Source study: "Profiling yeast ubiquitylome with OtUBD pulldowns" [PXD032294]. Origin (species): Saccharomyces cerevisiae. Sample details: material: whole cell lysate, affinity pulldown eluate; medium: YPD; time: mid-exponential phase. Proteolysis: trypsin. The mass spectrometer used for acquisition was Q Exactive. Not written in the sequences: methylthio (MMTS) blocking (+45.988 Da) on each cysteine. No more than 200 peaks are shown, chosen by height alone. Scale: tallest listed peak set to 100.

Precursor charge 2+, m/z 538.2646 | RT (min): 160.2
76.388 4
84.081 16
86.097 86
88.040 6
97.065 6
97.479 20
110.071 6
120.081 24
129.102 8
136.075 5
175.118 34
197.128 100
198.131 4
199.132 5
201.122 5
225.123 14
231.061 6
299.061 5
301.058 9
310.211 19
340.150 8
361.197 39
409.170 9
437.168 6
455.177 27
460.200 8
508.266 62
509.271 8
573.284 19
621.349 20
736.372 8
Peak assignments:
175.118 → y1
361.197 → y2
508.266 → y3
621.349 → y4
736.372 → y5
225.123 → b2
340.150 → b3
455.177 → b4
437.168 → b4-H2O
197.128 → a2
231.061 → internal DD
86.097 → imm(L/I)
88.040 → imm(D)
120.081 → imm(F)
198.131 → a2 isotope
509.271 → y3 isotope
Best match: (-17.03)-QLDDLFWR
How sure: 0.99
Explained intensity: 76%; Bonds covered: 6 of 7; Source protein: Ribosome assembly protein 1 (RIA1, P53893); Residues: 196-203; Order not shown by the fragments: Q1-L2